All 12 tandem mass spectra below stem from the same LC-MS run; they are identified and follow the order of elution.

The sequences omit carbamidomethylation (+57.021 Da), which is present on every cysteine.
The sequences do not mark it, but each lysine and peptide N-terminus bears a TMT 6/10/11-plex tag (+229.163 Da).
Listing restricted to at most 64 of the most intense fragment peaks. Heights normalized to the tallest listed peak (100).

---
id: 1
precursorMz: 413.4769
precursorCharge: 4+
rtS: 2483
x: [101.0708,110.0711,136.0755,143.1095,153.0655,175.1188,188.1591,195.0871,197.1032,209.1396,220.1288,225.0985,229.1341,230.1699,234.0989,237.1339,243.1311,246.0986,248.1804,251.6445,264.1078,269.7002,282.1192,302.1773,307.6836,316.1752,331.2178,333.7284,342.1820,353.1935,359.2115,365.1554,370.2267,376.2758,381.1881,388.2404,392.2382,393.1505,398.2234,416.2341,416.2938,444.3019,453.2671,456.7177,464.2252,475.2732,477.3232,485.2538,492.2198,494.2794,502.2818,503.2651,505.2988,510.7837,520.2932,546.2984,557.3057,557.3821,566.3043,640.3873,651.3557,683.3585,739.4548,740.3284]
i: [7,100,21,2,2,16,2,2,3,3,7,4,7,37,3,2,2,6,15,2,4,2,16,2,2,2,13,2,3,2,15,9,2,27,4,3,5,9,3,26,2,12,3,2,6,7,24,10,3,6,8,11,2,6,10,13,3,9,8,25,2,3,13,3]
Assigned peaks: {"101.0708": "immonium Q", "110.0711": "immonium H", "136.0755": "immonium Y", "197.1032": "internal SH-28", "209.1396": "internal HV-28", "225.0985": "internal SH", "230.1699": "intact tag", "237.1339": "internal HV", "264.1078": "internal GSH-18", "282.1192": "internal GSH", "331.2178": "a1", "359.2115": "b1", "370.2267": "y4(2+)", "376.2758": "y1", "381.1881": "internal GSHV", "388.2404": "a2", "398.2234": "b2-18", "416.2341": "b2", "456.7177": "b7(2+)", "475.2732": "a3", "477.3232": "y2", "485.2538": "b3-18", "503.2651": "b3", "510.7837": "y7(2+)", "566.3043": "y8-17(2+)", "640.3873": "y3", "739.4548": "y4"}
Putative peptide: EGSQGSHVYTK, 99%
Share of listed intensity explained: 68%
Bonds covered: 8 of 10
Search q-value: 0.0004
From protein: Alpha-2-macroglobulin (A2M, Q7SIH1)
Protein's organism: Bos taurus

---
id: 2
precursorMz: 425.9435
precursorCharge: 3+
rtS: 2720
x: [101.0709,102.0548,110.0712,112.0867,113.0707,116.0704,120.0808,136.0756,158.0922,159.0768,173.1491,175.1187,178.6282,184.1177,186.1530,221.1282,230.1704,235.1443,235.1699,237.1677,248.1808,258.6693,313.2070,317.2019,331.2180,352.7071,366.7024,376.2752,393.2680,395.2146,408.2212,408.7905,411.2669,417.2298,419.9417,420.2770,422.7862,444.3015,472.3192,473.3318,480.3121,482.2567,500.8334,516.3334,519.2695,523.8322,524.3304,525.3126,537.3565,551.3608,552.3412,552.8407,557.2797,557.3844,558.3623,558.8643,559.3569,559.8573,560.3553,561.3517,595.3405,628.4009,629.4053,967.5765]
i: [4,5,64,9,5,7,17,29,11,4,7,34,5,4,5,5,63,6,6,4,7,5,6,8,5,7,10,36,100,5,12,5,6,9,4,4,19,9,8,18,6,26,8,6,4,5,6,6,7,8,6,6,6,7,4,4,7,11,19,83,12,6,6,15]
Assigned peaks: {"112.0867": "immonium R-17", "158.0922": "y1-17", "175.1187": "y1", "230.1704": "intact tag", "317.2019": "b1", "419.9417": "parent-18(3+)", "420.2770": "parent-18(3+) 13C", "422.7862": "b4(2+)", "472.3192": "b5(2+)", "480.3121": "y7(2+)", "500.8334": "b6(2+)", "551.3608": "b7(2+)"}
Putative peptide: SLGKVGTR, 90%
Share of listed intensity explained: 21%
Bonds covered: 5 of 7
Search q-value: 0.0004
From protein: Albumin (ALB, P02769)
Protein's organism: Bos taurus

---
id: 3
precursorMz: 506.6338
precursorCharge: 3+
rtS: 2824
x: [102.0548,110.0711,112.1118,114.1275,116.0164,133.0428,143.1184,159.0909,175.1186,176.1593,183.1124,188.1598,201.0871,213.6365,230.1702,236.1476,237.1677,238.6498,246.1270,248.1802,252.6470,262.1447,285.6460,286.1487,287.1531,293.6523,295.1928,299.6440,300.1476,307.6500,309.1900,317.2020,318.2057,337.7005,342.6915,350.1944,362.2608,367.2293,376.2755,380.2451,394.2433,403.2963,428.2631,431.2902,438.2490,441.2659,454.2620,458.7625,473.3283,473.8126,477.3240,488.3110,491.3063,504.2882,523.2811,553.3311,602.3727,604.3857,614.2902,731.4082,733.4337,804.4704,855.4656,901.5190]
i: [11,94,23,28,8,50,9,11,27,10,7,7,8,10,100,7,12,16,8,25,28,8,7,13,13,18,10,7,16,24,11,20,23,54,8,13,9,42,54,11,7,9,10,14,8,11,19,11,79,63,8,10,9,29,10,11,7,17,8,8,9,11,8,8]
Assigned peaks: {"102.0548": "immonium E", "110.0711": "immonium H", "230.1702": "intact tag", "237.1677": "y2(2+)", "252.6470": "b2(2+)", "309.1900": "b3(2+)", "337.7005": "b4(2+)", "367.2293": "b1", "376.2755": "y1", "394.2433": "b5(2+)", "458.7625": "b6(2+)", "473.3283": "y2", "504.2882": "b2", "523.2811": "b7(2+)", "602.3727": "y3", "731.4082": "y4", "901.5190": "y6"}
Putative peptide: HHLGLEEPK, 99%
Share of listed intensity explained: 45%
Bonds covered: 8 of 8
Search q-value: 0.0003
From protein: Insulin-like growth factor-binding protein 2 (IGFBP2, P13384)
Protein's organism: Bos taurus

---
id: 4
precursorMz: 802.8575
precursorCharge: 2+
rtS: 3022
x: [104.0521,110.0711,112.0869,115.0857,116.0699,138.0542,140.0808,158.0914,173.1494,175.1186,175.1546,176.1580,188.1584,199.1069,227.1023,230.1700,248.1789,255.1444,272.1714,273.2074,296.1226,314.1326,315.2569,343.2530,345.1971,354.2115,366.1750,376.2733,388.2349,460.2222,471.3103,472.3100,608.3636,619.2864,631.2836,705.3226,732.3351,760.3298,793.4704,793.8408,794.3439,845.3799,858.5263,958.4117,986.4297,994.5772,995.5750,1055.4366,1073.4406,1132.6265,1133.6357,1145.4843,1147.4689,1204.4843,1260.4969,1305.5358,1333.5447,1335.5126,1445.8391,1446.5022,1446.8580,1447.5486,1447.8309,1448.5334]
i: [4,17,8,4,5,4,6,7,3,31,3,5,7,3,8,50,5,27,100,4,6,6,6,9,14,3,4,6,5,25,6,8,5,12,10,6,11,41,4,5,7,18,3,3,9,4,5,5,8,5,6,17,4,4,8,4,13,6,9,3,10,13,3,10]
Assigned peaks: {"104.0521": "immonium M", "112.0869": "immonium R-17", "158.0914": "y1-17", "175.1186": "y1", "199.1069": "internal EP-28", "227.1023": "internal EP", "230.1700": "intact tag", "255.1444": "y2-17", "272.1714": "y2", "296.1226": "internal PES-18", "314.1326": "internal PES", "345.1971": "b1", "460.2222": "b2", "619.2864": "y5", "631.2836": "b5", "732.3351": "a6", "760.3298": "b6", "793.8408": "parent-18(2+)", "794.3439": "parent-17(2+)", "845.3799": "y7", "986.4297": "b8", "1055.4366": "b9-18", "1145.4843": "y11", "1204.4843": "b10", "1260.4969": "y12", "1305.5358": "a11", "1333.5447": "b11"}
Putative peptide: DDGGGEPESMEPR, 99%
Share of listed intensity explained: 68%
Bonds covered: 8 of 12
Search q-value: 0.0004
From protein: Serpin family D member 1 (SERPIND1, F6R4P6)
Protein's organism: Bos taurus

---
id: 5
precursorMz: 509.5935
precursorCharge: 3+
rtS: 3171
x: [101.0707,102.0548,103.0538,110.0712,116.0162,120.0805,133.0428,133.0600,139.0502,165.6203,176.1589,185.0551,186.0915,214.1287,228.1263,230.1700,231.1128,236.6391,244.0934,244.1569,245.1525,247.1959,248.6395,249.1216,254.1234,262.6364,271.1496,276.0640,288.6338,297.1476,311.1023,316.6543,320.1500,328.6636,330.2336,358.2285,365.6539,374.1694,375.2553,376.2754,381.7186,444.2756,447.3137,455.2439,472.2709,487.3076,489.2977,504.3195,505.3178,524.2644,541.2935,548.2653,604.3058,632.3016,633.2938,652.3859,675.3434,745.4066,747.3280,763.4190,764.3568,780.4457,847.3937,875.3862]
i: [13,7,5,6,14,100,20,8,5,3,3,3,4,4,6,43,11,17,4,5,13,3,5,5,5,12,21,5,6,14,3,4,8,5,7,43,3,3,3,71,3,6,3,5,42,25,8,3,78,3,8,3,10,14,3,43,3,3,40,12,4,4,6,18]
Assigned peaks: {"101.0707": "immonium Q", "102.0548": "immonium E", "120.0805": "immonium F", "133.0428": "immonium C(cam)", "230.1700": "intact tag", "244.0934": "internal DQ", "244.1569": "y2-18(2+)", "276.0640": "internal CD", "330.2336": "a1", "358.2285": "b1", "376.2754": "y1", "381.7186": "y4-18(2+)", "444.2756": "a2", "455.2439": "b2-17", "472.2709": "b2", "487.3076": "y2-18", "505.3178": "y2", "604.3058": "a3", "632.3016": "b3", "652.3859": "y3", "747.3280": "b4", "763.4190": "y4-17", "780.4457": "y4", "847.3937": "a5", "875.3862": "b5"}
Putative peptide: QNCDQFEK, 99%
Share of listed intensity explained: 72%
Bonds covered: 7 of 7
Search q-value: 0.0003
From protein: Albumin (ALB, P02769)
Protein's organism: Bos taurus

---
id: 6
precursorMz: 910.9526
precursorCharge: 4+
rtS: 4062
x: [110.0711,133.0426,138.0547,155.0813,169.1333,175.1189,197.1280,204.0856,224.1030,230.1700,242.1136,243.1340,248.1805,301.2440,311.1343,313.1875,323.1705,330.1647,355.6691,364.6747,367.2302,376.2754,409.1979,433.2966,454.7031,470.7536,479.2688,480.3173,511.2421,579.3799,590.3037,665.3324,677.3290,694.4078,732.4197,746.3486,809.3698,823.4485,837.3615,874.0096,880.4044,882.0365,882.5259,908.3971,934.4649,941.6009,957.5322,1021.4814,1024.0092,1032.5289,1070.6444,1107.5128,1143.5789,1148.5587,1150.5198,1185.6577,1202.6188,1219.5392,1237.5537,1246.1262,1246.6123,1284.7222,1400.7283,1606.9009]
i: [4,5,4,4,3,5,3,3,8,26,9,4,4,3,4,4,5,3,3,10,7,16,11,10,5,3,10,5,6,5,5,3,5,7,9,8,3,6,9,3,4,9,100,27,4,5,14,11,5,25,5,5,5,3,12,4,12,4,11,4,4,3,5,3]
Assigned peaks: {"110.0711": "immonium H", "133.0426": "immonium C(cam)", "224.1030": "internal SPG-18", "230.1700": "intact tag", "242.1136": "internal SPG", "330.1647": "internal LES", "376.2754": "y1", "433.2966": "y2", "470.7536": "y7-17(2+)", "479.2688": "y7(2+)", "590.3037": "b4", "677.3290": "b5", "732.4197": "y5", "809.3698": "a6", "837.3615": "b6", "880.4044": "a7", "908.3971": "b7", "934.4649": "y16(2+)", "957.5322": "y7", "1021.4814": "b8", "1024.0092": "y18-17(2+)", "1032.5289": "y18(2+)", "1150.5198": "b9", "1202.6188": "y22(2+)", "1219.5392": "b10-18", "1237.5537": "b10", "1246.1262": "y23(2+)", "1400.7283": "y12"}
Putative peptide: SEGSSCALESPGSVPVGICHGSLGEPQGNQGK, 90%
Share of listed intensity explained: 50%
Bonds covered: 14 of 31
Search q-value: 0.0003
From protein: Fetuin-B (FETUB, Q58D62)
Protein's organism: Bos taurus

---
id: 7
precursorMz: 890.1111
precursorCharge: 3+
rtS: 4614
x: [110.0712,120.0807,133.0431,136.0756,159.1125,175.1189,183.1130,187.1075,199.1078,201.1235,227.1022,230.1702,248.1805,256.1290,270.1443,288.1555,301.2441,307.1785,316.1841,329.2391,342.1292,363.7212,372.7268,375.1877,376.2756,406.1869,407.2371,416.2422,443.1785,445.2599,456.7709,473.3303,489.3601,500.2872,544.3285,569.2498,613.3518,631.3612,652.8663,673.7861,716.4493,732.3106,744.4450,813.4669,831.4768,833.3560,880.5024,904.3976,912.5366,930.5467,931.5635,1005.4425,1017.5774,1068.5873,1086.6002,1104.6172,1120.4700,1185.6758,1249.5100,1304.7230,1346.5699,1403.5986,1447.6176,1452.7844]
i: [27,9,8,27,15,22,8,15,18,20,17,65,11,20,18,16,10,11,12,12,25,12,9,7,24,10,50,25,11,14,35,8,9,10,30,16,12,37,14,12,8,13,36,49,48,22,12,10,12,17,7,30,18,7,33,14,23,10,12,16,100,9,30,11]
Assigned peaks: {"133.0431": "immonium C(cam)", "136.0756": "immonium Y", "175.1189": "y1", "230.1702": "intact tag", "270.1443": "internal SLS-18", "288.1555": "internal SLS", "375.1877": "internal SLSS", "406.1869": "y3", "445.2599": "b2", "544.3285": "b3", "569.2498": "y4", "613.3518": "b4-18", "631.3612": "b4", "716.4493": "a5", "732.3106": "y5", "744.4450": "b5", "813.4669": "b6-18", "831.4768": "b6", "833.3560": "y6", "904.3976": "y7", "1005.4425": "y8", "1120.4700": "y9", "1249.5100": "y10"}
Putative peptide: SQVSLSLSSVTTEDTATYYCAR, 90%
Share of listed intensity explained: 42%
Bonds covered: 14 of 21
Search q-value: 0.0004
From protein: Ig-like domain-containing protein (A0AAA9SHI3)
Protein's organism: Bos taurus

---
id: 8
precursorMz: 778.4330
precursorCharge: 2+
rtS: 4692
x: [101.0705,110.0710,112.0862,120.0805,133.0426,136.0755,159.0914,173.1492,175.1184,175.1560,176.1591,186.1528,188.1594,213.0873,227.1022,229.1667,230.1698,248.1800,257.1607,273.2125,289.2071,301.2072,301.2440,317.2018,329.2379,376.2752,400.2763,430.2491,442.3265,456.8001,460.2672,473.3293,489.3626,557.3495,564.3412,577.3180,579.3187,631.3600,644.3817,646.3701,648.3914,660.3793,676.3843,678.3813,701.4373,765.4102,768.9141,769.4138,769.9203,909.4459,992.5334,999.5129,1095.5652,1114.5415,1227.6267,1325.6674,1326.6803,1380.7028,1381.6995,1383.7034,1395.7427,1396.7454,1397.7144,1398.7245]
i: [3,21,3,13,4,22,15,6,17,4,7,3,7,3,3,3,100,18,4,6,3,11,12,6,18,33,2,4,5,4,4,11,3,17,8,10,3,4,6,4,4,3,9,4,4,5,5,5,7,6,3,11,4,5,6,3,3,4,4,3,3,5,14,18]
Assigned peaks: {"120.0805": "immonium F", "230.1698": "intact tag", "301.2440": "a1", "329.2379": "b1", "376.2752": "y1", "442.3265": "b2", "557.3495": "b3", "564.3412": "y3", "644.3817": "b4", "678.3813": "y4", "765.4102": "y5", "769.9203": "parent-17(2+)", "992.5334": "b7", "999.5129": "y7", "1114.5415": "y8", "1227.6267": "y9"}
Putative peptide: VLDSFSNGMK, 99%
Share of listed intensity explained: 45%
Bonds covered: 8 of 9
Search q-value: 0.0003
From protein: Hemoglobin subunit beta (HBB, P02070)
Protein's organism: Bos taurus

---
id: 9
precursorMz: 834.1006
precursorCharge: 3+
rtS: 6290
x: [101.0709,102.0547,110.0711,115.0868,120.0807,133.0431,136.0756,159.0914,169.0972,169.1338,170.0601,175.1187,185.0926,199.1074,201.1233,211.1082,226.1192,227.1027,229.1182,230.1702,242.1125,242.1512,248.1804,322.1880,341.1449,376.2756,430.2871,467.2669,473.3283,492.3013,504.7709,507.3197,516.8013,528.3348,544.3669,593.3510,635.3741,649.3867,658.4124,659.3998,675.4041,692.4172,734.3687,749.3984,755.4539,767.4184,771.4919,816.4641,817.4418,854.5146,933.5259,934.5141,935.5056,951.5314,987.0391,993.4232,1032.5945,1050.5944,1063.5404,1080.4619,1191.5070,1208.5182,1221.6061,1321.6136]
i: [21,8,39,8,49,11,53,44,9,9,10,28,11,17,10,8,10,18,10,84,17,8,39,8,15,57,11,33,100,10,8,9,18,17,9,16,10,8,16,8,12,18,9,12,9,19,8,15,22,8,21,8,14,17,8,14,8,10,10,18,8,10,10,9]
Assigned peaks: {"101.0709": "immonium Q", "102.0547": "immonium E", "136.0756": "immonium Y", "175.1187": "y1", "230.1702": "intact tag", "430.2871": "b2", "593.3510": "b3", "692.4172": "b4", "933.5259": "b7-18", "951.5314": "b7", "1032.5945": "b8-18", "1050.5944": "b8"}
Putative peptide: SIYVSATVILQSGSDM(+15.99)VEAER, 90%
Share of listed intensity explained: 25%
Bonds covered: 6 of 20
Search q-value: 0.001
From protein: Complement C3 (C3, Q2UVX4)
Protein's organism: Bos taurus

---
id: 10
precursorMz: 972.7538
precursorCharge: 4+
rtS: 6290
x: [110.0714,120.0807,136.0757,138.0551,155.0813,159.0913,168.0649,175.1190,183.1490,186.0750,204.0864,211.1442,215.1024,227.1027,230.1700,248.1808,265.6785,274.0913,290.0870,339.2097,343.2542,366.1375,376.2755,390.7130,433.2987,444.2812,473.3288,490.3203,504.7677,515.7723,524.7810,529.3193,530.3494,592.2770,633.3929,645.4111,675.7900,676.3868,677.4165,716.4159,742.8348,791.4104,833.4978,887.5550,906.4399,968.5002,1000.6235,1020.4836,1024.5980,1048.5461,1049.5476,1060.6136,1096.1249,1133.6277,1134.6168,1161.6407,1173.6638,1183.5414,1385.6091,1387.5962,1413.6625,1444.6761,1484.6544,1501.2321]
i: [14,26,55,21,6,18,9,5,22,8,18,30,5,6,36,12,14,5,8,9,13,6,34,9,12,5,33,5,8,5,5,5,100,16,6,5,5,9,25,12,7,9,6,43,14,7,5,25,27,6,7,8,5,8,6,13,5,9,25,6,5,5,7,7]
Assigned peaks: {"120.0807": "immonium F", "136.0757": "immonium Y", "155.0813": "internal PG", "183.1490": "internal LP-28", "211.1442": "internal LP", "215.1024": "internal DV", "230.1700": "intact tag", "265.6785": "y3(2+)", "339.2097": "y4(2+)", "343.2542": "b1", "376.2755": "y1", "433.2987": "y2", "444.2812": "y6(2+)", "490.3203": "b2", "530.3494": "y3", "676.3868": "b4", "677.4165": "y4", "791.4104": "b5", "887.5550": "y6", "906.4399": "b6", "968.5002": "parent-17(4+)", "1000.6235": "y7", "1020.4836": "b7", "1024.5980": "y19(2+)", "1183.5414": "b8", "1385.6091": "b10", "1444.6761": "b27(2+)", "1484.6544": "b11", "1501.2321": "b28(2+)"}
Putative peptide: IFGEDDNYSDVVDAAPPTRPGAGAGSVLPLFPGK, 90%
Share of listed intensity explained: 65%
Bonds covered: 16 of 33
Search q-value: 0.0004
From protein: Serpin family D member 1 (SERPIND1, F6R4P6)
Protein's organism: Bos taurus

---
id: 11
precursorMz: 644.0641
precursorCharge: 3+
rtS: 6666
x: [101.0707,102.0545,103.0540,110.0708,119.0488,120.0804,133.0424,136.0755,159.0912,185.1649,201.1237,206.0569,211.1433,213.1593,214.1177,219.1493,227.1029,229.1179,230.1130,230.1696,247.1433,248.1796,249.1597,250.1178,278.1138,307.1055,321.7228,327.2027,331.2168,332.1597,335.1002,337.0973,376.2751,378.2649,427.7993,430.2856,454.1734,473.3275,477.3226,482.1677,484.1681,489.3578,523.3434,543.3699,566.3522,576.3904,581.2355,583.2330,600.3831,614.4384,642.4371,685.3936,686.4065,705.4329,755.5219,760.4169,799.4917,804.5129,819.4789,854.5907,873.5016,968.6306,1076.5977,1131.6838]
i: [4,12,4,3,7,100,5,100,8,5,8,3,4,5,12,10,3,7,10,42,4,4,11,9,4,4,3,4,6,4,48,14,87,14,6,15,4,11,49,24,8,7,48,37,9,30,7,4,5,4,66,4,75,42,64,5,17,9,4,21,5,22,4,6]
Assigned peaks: {"120.0804": "immonium F", "136.0755": "immonium Y", "185.1649": "internal VL-28", "213.1593": "internal VL", "214.1177": "internal VN", "230.1696": "intact tag", "250.1178": "internal NY-28", "278.1138": "internal NY", "327.2027": "internal LVN", "331.2168": "b1", "376.2751": "y1", "430.2856": "b2", "523.3434": "y2", "543.3699": "b3", "614.4384": "a4", "642.4371": "b4", "686.4065": "y3", "755.5219": "b5", "799.4917": "y4", "854.5907": "b6", "968.6306": "b7", "1076.5977": "y6"}
Putative peptide: TVLVLVNYIYFK, 99%
Share of listed intensity explained: 63%
Bonds covered: 11 of 11
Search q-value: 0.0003

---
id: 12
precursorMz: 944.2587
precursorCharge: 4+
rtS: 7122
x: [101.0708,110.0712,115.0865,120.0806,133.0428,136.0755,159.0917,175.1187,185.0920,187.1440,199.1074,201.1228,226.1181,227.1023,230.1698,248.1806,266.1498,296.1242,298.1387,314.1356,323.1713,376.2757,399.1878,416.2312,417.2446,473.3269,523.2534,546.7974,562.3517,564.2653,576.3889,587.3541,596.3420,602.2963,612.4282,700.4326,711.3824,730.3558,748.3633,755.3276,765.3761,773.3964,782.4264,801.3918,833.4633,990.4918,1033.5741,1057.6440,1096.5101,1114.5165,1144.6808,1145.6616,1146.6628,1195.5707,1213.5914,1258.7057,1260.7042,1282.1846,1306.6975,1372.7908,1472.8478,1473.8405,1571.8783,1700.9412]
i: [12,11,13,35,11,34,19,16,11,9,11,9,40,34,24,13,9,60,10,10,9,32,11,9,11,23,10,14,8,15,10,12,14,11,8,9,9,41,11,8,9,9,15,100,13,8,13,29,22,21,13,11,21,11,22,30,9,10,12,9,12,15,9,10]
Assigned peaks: {"101.0708": "immonium Q", "120.0806": "immonium F", "175.1187": "y1", "226.1181": "internal PAG", "230.1698": "intact tag", "296.1242": "internal PES-18", "298.1387": "internal APE", "314.1356": "internal PES", "323.1713": "internal PQP", "416.2312": "b2", "417.2446": "y3", "523.2534": "internal PAGPEA", "587.3541": "y5", "602.2963": "b4", "700.4326": "y6", "730.3558": "b5", "773.3964": "a6", "801.3918": "b6", "1057.6440": "y9", "1096.5101": "b9-18", "1114.5165": "b9", "1144.6808": "y10", "1195.5707": "b10-18", "1213.5914": "b10", "1258.7057": "y11", "1472.8478": "y13", "1473.8405": "y13 13C", "1700.9412": "y15"}
Putative peptide: ADGEQAPESVPQPAGPEALEVTLNSPFLLAVLER, 90%
Share of listed intensity explained: 56%
Bonds covered: 15 of 33
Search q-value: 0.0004

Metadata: Sample from Bos taurus. Serum proteins (35 µg) reduced with DTT, alkylated with iodoacetamide, acetone-precipitated, trypsin-digested, TMT sixplex labelled with pooled internal standard; nanoLC on C18 50 cm column, 120 min gradient, Q Exactive DDA. The sample: material: serum; time: 12-24 h after calving; mixed groups: retained placenta and physiologic puerperium samples plus pooled internal standard. The peptides result from digestion with trypsin. Recorded on Q Exactive.